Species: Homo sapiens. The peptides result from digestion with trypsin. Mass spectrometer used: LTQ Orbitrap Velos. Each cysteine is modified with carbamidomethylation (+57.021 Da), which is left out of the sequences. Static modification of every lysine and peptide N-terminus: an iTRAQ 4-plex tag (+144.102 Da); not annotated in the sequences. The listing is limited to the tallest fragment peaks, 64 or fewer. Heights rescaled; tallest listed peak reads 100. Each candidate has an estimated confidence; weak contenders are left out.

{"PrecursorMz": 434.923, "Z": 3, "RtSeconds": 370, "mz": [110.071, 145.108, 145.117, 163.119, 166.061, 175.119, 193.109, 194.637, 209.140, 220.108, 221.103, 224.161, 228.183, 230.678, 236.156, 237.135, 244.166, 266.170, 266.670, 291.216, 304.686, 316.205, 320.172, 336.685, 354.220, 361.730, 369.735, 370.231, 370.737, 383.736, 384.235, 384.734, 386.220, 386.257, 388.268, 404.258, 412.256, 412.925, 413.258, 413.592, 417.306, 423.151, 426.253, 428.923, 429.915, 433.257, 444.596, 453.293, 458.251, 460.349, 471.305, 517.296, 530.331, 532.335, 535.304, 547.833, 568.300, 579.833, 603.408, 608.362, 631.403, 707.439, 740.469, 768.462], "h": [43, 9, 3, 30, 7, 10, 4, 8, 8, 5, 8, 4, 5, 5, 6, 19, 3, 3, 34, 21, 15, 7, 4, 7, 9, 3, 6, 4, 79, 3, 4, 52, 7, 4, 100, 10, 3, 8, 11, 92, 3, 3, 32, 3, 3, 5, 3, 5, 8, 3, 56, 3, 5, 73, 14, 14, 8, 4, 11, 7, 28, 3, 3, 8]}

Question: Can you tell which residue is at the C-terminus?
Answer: Lysine, symbol K.

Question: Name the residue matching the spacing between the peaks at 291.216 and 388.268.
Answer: A difference of 97.052 is observed; it matches proline (P), residue mass 97.053.

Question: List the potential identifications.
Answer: KDVHM[Oxidation]PK (99%)

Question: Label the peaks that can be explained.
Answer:
110.071 → imm(H)
145.108 → cleaved tag
194.637 → y2 2+
209.140 → int. VH-CO
237.135 → int. VH
266.670 → b2 2+
291.216 → y1
304.686 → y4-CH4SO 2+
316.205 → b3 2+
336.685 → y4 2+
354.220 → y5-CH4SO 2+
384.734 → b4 2+
386.220 → y5 2+
388.268 → y2
413.592 → prec-CH4SO 3+
417.306 → b1
428.923 → prec-H2O 3+
458.251 → b5 2+
471.305 → y3-CH4SO
517.296 → y3-H2O
532.335 → b2
535.304 → y3
603.408 → a3
608.362 → y4-CH4SO
631.403 → b3
707.439 → y5-CH4SO
740.469 → a4
768.462 → b4

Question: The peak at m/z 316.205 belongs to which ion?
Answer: At m/z 316.205: b3 2+, corresponding to the first 3 residues (KDV), charge 2+.